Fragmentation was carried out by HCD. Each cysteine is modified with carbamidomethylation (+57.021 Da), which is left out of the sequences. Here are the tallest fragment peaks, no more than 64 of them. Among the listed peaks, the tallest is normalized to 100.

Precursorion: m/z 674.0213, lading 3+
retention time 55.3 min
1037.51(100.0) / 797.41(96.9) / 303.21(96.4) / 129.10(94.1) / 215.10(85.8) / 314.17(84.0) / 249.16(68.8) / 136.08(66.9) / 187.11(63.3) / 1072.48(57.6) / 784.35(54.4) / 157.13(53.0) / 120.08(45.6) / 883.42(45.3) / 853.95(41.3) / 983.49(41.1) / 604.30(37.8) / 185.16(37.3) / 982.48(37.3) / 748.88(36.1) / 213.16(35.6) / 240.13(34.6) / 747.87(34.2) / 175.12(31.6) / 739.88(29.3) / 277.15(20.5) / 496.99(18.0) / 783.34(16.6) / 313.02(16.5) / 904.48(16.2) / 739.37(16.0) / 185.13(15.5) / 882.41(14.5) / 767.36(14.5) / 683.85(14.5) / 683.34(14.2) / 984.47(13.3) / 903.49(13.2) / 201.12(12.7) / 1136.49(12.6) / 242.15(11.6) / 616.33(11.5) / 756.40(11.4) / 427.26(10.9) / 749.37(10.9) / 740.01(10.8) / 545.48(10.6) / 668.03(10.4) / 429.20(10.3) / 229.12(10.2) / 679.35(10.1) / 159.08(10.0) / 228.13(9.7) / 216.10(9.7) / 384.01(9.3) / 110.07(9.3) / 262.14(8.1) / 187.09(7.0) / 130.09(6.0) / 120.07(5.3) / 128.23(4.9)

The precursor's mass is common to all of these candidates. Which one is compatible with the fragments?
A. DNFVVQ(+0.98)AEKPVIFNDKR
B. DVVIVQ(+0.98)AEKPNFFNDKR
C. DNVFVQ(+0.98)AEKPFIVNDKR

Candidate B. The b and y ions that match come to 3 for A, 12 for B and 2 for C.

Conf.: secure, 98%
Fragment matches: Imm-F 120.08 | y1 175.12 | int(VI-CO) 185.16 | a2 187.11 | int(VQ(+0.98)-CO) 201.12 | int(VI) 213.16 | b2 215.10 | int(VQ(+0.98)) 229.12 | y2 303.21 | b3 314.17 | b4 427.26 | int(VQ(+0.98)AE) 429.20 | y5 679.35 | y11^2 683.34 | y11^2+i 683.85 | y12-NH3^2 739.37 | y12^2 747.87 | y13^2 797.41 | y14^2 853.95 | y15^2 903.49 | y8 1037.51